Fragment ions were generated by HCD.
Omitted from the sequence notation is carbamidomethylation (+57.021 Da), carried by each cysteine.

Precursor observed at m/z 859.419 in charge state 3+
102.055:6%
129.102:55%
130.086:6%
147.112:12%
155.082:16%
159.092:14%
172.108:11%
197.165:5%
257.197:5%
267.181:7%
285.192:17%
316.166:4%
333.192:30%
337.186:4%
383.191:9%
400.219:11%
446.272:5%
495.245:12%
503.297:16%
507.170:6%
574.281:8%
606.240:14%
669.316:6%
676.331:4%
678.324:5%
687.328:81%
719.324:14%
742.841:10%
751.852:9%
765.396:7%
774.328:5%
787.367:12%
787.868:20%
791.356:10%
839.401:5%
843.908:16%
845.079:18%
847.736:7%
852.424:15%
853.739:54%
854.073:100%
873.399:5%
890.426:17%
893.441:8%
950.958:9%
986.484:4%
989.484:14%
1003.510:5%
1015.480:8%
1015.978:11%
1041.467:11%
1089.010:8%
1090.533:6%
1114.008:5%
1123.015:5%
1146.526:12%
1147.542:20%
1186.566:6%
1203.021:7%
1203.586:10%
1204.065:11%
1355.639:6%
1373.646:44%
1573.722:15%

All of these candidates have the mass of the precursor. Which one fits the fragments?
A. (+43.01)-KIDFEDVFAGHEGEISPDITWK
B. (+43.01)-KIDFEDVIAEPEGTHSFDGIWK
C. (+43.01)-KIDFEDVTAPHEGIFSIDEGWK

(+43.01)-KIDFEDVIAEPEGTHSFDGIWK, choice B. Matches (b and y ions) = 14 for A, 30 for B and 14 for C.

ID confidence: 99%
Explained peaks:
| m/z | ion |
|---|---|
| 102.055 | E immonium |
| 129.102 | y1-H2O |
| 130.086 | y1-NH3 |
| 147.112 | y1 |
| 159.092 | W immonium |
| 172.108 | b1 |
| 257.197 | a2 |
| 267.181 | b2-H2O |
| 285.192 | b2 |
| 316.166 | y2-NH3 |
| 333.192 | y2 |
| 383.191 | b3-NH3 |
| 400.219 | b3 |
| 446.272 | y3 |
| 495.245 | y8²⁺ |
| 503.297 | y4 |
| 507.170 | int. DFED |
| 574.281 | y10²⁺ |
| 676.331 | b5 |
| 678.324 | y12-H2O²⁺ |
| 687.328 | y12²⁺ |
| 742.841 | y13-H2O²⁺ |
| 751.852 | y13²⁺ |
| 765.396 | y6 |
| 774.328 | b6-NH3 |
| 787.367 | y14²⁺ |
| 787.868 | y14²⁺ isotope |
| 791.356 | b6 |
| 843.908 | y15²⁺ |
| 852.424 | y7 |
| 853.739 | parent-NH3³⁺ |
| 854.073 | parent-NH3³⁺ isotope |
| 873.399 | b7-NH3 |
| 890.426 | b7 |
| 893.441 | y16²⁺ |
| 950.958 | y17²⁺ |
| 986.484 | b8-NH3 |
| 989.484 | y8 |
| 1003.510 | b8 |
| 1015.480 | y18²⁺ |
| 1015.978 | y18²⁺ isotope |
| 1089.010 | y19²⁺ |
| 1090.533 | y9 |
| 1114.008 | b20-NH3²⁺ |
| 1146.526 | y20²⁺ |
| 1147.542 | y10 |
| 1186.566 | b10-NH3 |
| 1203.586 | b10 |
| 1355.639 | y12-H2O |
| 1373.646 | y12 |
| 1573.722 | y14 |